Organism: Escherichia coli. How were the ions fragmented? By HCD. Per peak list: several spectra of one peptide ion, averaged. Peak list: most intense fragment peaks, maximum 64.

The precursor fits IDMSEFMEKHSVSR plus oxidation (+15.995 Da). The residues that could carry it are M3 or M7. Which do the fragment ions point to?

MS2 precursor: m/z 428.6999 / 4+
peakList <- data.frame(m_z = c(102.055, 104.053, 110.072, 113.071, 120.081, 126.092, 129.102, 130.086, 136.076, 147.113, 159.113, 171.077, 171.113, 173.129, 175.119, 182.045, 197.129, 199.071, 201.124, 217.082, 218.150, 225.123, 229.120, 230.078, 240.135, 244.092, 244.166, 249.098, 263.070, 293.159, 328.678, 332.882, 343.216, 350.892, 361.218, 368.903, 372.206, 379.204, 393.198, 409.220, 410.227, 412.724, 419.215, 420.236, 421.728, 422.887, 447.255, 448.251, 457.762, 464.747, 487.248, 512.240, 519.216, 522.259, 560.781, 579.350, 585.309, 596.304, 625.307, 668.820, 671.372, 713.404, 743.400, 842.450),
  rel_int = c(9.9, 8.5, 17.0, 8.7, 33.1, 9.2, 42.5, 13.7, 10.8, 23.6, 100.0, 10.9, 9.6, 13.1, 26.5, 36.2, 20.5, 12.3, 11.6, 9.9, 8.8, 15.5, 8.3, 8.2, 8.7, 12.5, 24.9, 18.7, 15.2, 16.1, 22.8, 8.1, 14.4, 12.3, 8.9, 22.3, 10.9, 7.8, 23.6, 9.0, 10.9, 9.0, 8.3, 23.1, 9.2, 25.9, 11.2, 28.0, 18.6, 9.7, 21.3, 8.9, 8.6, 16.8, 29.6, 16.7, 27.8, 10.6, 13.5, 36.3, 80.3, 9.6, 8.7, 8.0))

The fragment evidence, y8^2 at 487.248, y9^2 at 560.781 and y11^2 at 668.820, agrees with M3 but not with M7. It sits on M3: IDM(+15.99)SEFMEKHSVSR.

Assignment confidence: 99%
Fragment ions: 102.055 (immonium E), 104.053 (immonium M), 110.072 (immonium H), 120.081 (immonium F), 175.119 (y1), 201.124 (a2), 229.120 (b2), 293.159 (y5^2), 361.218 (y3), 412.724 (y7-18^2), 421.728 (y7^2), 448.251 (y4), 487.248 (y8^2), 560.781 (y9^2), 585.309 (y5), 625.307 (y10^2), 668.820 (y11^2), 713.404 (y6), 842.450 (y7)